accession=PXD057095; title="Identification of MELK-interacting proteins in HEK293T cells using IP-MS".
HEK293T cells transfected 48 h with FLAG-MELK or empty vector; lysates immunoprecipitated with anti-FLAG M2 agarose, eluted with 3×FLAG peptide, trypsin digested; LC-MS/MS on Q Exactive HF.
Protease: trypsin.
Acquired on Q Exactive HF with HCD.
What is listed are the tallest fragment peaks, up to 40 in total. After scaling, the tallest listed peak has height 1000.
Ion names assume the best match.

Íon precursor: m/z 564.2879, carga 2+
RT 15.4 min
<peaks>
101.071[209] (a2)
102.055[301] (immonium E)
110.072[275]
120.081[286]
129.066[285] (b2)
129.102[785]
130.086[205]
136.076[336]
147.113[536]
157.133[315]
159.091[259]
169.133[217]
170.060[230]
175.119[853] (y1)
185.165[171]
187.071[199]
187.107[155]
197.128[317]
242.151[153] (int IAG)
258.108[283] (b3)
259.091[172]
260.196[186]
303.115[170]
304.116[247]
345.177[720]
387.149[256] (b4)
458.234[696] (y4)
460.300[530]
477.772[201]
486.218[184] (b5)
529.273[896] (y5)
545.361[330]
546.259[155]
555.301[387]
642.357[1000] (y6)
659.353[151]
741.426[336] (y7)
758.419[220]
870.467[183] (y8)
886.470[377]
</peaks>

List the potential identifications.
AGEEVIAGPER
P(correct): 99%

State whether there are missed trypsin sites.
None were missed.